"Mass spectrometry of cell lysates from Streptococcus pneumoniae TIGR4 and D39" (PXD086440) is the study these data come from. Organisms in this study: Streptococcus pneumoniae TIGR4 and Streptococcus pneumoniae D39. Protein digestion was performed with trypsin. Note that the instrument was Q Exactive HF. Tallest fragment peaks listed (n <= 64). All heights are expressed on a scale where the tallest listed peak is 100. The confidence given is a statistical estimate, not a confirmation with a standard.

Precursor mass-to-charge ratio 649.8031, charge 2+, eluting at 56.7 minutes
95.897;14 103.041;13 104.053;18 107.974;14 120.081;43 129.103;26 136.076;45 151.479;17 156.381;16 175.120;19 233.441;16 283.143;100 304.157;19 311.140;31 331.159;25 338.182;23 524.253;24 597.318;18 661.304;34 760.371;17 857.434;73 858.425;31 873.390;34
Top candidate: YFMPVHGEYR, probability 99%
Mods: none
Precursor error: +0.2 ppm
Matched intensity: 68%
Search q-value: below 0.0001
From protein: Ribonuclease J (rnj, A0A0H2ZMS9)
Species: Streptococcus pneumoniae
What each peak is:
175.12,y1 +R
338.18,y2 +Y
524.25,y4 +GE
661.30,y5 +H
331.16,y5++
760.37,y6 +V
857.43,y7 +P
311.14,b2 +YF
283.14,a2
104.05,Imm-M
120.08,Imm-F
136.08,Imm-Y